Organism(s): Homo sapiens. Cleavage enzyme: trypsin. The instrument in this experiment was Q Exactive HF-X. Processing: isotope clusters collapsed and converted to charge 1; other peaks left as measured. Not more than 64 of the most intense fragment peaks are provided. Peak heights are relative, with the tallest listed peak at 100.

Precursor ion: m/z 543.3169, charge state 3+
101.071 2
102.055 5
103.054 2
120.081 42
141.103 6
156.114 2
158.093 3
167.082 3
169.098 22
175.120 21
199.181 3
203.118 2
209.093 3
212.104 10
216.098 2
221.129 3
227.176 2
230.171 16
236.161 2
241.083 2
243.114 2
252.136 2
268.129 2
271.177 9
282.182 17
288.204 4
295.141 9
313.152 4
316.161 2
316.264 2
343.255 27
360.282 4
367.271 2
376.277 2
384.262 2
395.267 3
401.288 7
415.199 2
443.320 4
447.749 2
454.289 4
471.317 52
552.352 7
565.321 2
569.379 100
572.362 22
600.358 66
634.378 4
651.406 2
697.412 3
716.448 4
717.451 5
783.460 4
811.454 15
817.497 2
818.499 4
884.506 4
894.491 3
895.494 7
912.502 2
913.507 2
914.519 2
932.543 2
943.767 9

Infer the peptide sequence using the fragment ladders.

The uncharged mass of the precursor at m/z 543.3169 (3+) is 1626.929 Da.

y ions, from the C-terminus, starting at water plus a proton (19.018):
y1 175.120: +156.102 = R
y2 288.204: +113.084 = L/I
y3 401.288: +113.084 = L/I
y5 569.379: +168.091 = a gap that could be A + P
y6 716.448: +147.069 = F
y7 817.497: +101.049 = T
From the last y ion to the whole peptide (MH+): 810.44 = residues not identified by this step

b ions read from the N-terminal end; the starting point is a proton (1.007):
b1 343.255: +342.248 = L/I with the terminal +229.16
b2 471.317: +128.062 = Q
b3 600.358: +129.041 = E
b4 697.412: +97.054 = P
b5 811.454: +114.042 = N
b6 912.502: +101.048 = T

These singly charged ions give only part of the sequence: (+229.16)-LQEPNTF[gap 168.091]LLR. L stands for leucine or isoleucine, which have the same mass.

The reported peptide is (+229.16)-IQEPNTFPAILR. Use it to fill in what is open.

168.091: PA, 168.090 by calculation
The peptide's calculated mass is 1626.930 Da.

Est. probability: 99%
Ions assigned: y1 +R (175.120), y2 +L (288.204), y3 +I (401.288), y5 +PA (569.379), y6 +F (716.448), y7 +T (817.497), b1 +(+229.16)-I (343.255), b2 +Q (471.317), b3 +E (600.358), b4 +P (697.412), b5 +N (811.454), b6 +T (912.502), y1-NH3 (158.093), y2-NH3 (271.177), y3-NH3 (384.262), y5-NH3 (552.352), y8-NH3 (914.519), b2-NH3 (454.289), b6-H2O (894.491), a2 (443.320), a3 (572.362), a5 (783.460), a6 (884.506), int. PA-CO (141.103), int. PA (169.098), int. IL-CO (199.181), int. PN (212.104), int. NT (216.098), int. IL (227.176), int. PAI (282.182), int. PNT-H2O (295.141), int. PNT (313.152), int. PAIL (395.267), imm Q (101.071), imm E (102.055), imm F (120.081), intact tag (230.171), b6 isotope (913.507)